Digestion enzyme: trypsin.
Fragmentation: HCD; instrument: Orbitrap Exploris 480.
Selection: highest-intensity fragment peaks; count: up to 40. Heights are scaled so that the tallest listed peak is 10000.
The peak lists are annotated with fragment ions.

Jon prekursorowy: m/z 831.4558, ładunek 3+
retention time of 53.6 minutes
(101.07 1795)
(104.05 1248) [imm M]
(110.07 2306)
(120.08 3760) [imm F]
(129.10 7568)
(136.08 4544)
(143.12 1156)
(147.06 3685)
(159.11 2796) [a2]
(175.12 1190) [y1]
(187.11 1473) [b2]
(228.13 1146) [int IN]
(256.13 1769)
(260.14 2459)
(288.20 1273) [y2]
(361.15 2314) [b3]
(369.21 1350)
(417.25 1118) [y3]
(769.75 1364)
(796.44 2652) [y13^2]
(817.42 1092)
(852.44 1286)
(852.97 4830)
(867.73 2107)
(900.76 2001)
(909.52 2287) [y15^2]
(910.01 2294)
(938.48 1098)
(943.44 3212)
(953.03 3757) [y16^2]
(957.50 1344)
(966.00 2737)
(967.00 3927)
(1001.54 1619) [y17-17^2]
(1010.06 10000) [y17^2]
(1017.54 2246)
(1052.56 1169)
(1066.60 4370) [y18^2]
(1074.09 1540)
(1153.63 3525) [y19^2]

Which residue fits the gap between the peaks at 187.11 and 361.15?
The gap amounts to 174.04; the matching residue is cysteine (C) with propionamide at residue mass 174.05.

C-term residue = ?
Residue: arginine (R).

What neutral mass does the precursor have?
2491.346 Da, the result of (m/z minus 1.00728) times 3.

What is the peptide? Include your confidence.
1. SVC[+71.0371]INSIISSMLLKFRPDELR (probable)

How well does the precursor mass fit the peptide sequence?
The calculated value is m/z 831.4503, and the resulting error is +6.6 ppm.